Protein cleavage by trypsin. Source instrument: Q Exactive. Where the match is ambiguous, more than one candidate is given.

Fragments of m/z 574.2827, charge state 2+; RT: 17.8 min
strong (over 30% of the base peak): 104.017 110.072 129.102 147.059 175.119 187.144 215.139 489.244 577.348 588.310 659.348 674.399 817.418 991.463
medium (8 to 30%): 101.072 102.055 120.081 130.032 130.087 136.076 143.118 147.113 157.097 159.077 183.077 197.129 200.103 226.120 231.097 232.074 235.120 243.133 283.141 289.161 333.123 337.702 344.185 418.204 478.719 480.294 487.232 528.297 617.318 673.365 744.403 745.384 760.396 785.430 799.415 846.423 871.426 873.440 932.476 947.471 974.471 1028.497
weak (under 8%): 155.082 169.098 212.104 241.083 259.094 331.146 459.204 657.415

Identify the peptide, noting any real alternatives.
GVC[Propionamide]GTAVAENR (near certain, 99%)

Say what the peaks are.
102.055 = imm. E; 129.102 = a2; 157.097 = b2; 175.119 = y1; 289.161 = y2; 331.146 = b3; 333.123 = internal C[Propionamide]GT; 418.204 = y3; 487.232 = y9-H2O^2+; 489.244 = y4; 588.310 = y5; 659.348 = y6; 760.396 = y7; 817.418 = y8; 991.463 = y9

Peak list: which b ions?
b2 and b3.

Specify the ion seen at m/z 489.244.
At m/z 489.244: y4, corresponding to the last 4 residues (AENR), charge 1+.